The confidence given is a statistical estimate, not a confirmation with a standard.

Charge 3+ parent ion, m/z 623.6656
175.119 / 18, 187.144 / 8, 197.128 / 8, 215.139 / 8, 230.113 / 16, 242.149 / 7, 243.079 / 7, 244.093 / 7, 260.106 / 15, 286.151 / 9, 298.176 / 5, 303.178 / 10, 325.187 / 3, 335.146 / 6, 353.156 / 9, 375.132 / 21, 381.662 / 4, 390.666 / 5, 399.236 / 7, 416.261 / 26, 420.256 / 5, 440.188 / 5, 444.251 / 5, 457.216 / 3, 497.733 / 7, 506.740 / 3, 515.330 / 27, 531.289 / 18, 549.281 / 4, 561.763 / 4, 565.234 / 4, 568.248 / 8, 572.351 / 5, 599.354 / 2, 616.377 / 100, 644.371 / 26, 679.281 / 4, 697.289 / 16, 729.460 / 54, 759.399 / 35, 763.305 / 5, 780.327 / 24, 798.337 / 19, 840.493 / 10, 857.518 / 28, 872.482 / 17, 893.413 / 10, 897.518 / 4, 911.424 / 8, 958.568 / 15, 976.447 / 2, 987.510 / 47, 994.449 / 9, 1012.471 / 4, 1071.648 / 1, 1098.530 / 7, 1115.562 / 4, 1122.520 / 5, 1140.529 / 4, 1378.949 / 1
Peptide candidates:
#1 TNHSQETLTQITVLQR (prob. 0.99)
Share of listed intensity explained: 67% | Backbone bonds with an ion: 13 of 15 | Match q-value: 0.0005 | Measured neutral mass: 1867.975 Da | Residues the ladder does not order: T1-H3
Ion assignments: y1+ 175.119; int(TL-CO) 187.144; int(TL-H2O) 197.128; int(TL) 215.139; int(TQ) 230.113; int(QI) 242.149; y2-NH3+ 286.151; y2+ 303.178; b3-H2O+ 335.146; b3+ 353.156; b7-H2O++ 390.666; y3-NH3+ 399.236; y3+ 416.261; y7-H2O++ 420.256; b4+ 440.188; b9-H2O++ 497.733; b9++ 506.740; y4+ 515.330; b10-H2O++ 561.763; b5+ 568.248; y5-NH3+ 599.354; y5+ 616.377; b6-H2O+ 679.281; b6+ 697.289; y6+ 729.460; b7-H2O+ 780.327; b7+ 798.337; y7-NH3+ 840.493; y7+ 857.518; b8-H2O+ 893.413; b8+ 911.424; y8+ 958.568; b9-H2O+ 994.449; b9+ 1012.471; y9+ 1071.648; b10-H2O+ 1122.520; b10+ 1140.529
Another precursor seems to contribute: MQDIDLSATPR [z=2] - b2+ 260.106; b3+ 375.132; y5+ 531.289; y6+ 644.371; y7+ 759.399; y8+ 872.482; y9+ 987.510; y10+ 1115.562

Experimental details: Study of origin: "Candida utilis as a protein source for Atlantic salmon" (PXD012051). Sample organism: Salmo salar. Sample details: material: blood plasma. Proteolytic enzyme: trypsin. Data acquired on Q Exactive.